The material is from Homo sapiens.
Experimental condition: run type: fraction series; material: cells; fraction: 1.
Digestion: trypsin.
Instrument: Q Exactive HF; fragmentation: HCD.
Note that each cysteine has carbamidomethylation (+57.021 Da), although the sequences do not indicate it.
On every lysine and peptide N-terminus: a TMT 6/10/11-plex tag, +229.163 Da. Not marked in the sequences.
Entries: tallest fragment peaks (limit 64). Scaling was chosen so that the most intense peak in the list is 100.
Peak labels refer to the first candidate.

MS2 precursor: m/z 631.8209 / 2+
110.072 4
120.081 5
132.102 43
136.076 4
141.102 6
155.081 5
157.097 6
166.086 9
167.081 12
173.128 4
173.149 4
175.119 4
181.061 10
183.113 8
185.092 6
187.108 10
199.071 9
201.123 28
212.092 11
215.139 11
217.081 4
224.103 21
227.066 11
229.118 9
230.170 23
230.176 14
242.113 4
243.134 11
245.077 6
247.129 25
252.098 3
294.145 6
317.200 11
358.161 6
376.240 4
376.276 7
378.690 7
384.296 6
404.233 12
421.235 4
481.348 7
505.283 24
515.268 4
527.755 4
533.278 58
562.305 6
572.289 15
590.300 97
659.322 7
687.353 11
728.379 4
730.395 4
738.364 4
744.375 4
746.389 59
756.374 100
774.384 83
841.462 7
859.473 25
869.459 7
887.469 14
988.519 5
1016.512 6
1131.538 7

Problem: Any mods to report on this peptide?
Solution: Negative.

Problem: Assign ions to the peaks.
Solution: 132.10 y1 | 247.13 y2 | 317.20 b1 | 404.23 b2 | 533.28 b3 | 590.30 b4 | 687.35 b5 | 774.38 b6 | 887.47 b7 | 1016.51 b8 | 1131.54 b9 | 229.12 y2-H2O | 358.16 y3-H2O | 515.27 b3-H2O | 572.29 b4-H2O | 756.37 b6-H2O | 869.46 b7-H2O | 376.24 a2 | 505.28 a3 | 562.31 a4 | 746.39 a6 | 859.47 a7 | 988.52 a8 | 155.08 int. GP | 157.10 int. PS-CO | 167.08 int. PS-H2O | 173.13 int. SL-CO | 183.11 int. SL-H2O | 185.09 int. PS | 199.07 int. SE-H2O | 201.12 int. SL | 215.14 int. LE-CO | 217.08 int. SE | 224.10 int. GPS-H2O | 227.07 int. ED-H2O | 242.11 int. GPS | 243.13 int. LE | 245.08 int. ED | 230.17 tag ion

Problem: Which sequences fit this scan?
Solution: SSEGPSLEDL [99%]

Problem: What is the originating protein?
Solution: Centromere protein M (CENPM, Q9NSP4), residues 171 to 180.

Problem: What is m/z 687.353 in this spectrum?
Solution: The signal at m/z 687.353 corresponds to b5, namely the first 5 residues (SSEGP), charge 1+.

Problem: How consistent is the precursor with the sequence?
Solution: The expected m/z is 631.8193, making the error +2.5 ppm.

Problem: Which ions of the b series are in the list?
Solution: b1, b2, b3, b4, b5, b6, b7, b8 and b9.